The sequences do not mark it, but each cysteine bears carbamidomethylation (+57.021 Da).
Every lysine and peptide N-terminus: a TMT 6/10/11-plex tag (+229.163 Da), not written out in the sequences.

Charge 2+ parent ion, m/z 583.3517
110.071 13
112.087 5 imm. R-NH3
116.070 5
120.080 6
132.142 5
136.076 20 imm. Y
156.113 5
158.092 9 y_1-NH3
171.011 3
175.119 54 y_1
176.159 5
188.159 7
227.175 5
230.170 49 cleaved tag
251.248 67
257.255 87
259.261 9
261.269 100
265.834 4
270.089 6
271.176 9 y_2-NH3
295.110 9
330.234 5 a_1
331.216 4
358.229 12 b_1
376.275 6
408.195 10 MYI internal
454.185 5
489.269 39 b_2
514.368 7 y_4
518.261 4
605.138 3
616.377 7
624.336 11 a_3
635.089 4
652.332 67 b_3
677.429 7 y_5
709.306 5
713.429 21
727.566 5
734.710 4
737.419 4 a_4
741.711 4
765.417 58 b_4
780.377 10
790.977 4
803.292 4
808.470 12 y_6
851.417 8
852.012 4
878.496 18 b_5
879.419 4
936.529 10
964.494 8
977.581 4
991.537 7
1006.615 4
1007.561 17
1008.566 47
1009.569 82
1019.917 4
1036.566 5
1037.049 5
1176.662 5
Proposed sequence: QMYIILR (secure, 99%)
PTMs: only the fixed ones; Formula: C51[13C]4H93N12[15N]O12S; Calculated mass: 1164.6892 Da; Observed mass: 1164.689 Da; Order not fixed by the main ion series: none

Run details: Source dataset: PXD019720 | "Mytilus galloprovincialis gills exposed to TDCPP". Sample source (organism): Mytilus galloprovincialis. Sample details: run type: fraction series; material: gills; mixed conditions: control, solvent control (acetone) and TDCPP 10 µg/L at 7 and 28 days; extract: high pH reversed-phase peptide fraction; fraction: fraction 7. The proteins were cleaved with trypsin. MS used: LTQ Orbitrap Elite.